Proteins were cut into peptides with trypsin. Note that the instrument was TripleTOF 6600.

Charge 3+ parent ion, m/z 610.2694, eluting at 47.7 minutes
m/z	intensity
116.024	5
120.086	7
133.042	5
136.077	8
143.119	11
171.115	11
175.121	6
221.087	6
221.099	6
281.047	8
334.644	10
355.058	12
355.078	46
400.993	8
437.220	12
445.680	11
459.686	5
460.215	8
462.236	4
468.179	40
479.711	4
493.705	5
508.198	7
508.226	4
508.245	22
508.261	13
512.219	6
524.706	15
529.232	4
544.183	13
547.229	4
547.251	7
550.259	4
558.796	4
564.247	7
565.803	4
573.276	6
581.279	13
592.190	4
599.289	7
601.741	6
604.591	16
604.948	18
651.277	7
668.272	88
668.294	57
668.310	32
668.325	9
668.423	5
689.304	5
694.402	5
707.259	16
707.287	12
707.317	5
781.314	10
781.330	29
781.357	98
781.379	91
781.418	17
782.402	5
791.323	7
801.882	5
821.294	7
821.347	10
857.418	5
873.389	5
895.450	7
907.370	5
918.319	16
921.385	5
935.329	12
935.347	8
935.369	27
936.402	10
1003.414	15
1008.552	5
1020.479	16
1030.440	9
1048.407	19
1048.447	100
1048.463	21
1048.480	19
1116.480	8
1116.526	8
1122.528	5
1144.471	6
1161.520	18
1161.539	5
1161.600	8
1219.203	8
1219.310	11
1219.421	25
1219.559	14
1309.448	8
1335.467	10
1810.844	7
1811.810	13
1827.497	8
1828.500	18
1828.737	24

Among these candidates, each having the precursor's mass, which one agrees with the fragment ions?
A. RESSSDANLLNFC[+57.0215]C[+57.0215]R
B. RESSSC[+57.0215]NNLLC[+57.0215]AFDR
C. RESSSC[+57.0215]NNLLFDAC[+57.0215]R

Candidate B, RESSSC[+57.0215]NNLLC[+57.0215]AFDR. Ion matches (b and y): 3 for A, 15 for B and 13 for C.

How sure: 99%
Peak labels: y1 175.121, y3 437.220, y4 508.245, y5 668.272, y5++ 334.644, y6 781.357, y9 1122.528, b4 460.215, b5 547.251, b6 707.287, b8 935.369, b8++ 468.179, b9 1048.447, b10 1161.539, b10++ 581.279, b5-H2O 529.232, b8-NH3 918.319, b9-H2O 1030.440, a8 907.370, p-NH3+++ 604.591, immonium C(cam) 133.042